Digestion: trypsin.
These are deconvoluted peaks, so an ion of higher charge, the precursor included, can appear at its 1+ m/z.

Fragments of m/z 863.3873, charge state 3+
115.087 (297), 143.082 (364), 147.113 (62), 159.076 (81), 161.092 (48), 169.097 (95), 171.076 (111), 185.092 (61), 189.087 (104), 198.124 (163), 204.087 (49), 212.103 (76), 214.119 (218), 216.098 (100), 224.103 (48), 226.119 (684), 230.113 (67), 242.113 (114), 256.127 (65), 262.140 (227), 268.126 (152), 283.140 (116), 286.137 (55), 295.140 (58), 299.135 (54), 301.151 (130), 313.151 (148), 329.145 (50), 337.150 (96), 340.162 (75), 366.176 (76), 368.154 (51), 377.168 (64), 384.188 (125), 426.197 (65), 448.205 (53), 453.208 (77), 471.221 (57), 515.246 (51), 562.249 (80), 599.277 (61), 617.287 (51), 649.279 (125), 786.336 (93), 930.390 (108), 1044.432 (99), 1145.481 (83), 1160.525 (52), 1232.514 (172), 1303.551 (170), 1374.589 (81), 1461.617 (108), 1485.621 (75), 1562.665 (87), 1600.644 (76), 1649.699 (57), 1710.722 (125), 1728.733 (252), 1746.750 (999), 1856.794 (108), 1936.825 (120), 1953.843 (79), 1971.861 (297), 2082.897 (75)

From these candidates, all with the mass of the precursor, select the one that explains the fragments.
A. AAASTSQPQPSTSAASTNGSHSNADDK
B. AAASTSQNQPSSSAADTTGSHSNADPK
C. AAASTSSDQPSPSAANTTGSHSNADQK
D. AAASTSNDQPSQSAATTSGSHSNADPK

A, that is, AAASTSQPQPSTSAASTNGSHSNADDK.

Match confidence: very strong, 99%
Ions assigned: 147.113 (y1), 262.140 (y2), 377.168 (y3), 189.087 (y3^2), 448.205 (y4), 562.249 (y5), 649.279 (y6), 786.336 (y7), 930.390 (y9), 1044.432 (y10), 1145.481 (y11), 1232.514 (y12), 1303.551 (y13), 1374.589 (y14), 1461.617 (y15), 1562.665 (y16), 1649.699 (y17), 1746.750 (y18), 1971.861 (y20), 143.082 (b2), 214.119 (b3), 301.151 (b4), 617.287 (b7), 1728.733 (y18-H2O), 1856.794 (y19-H2O), 1953.843 (y20-H2O), 2082.897 (y21-NH3), 283.140 (b4-H2O), 384.188 (b5-H2O), 471.221 (b6-H2O), 599.277 (b7-H2O), 115.087 (a2), 159.076 (int AS), 185.092 (int PS), 198.124 (int QP-CO), 212.103 (int AAS-H2O), 216.098 (int SQ), 226.119 (int QP), 230.113 (int AAS), 295.140 (int SQP-H2O), 313.151 (int SQP), 515.246 (int PSTSAA)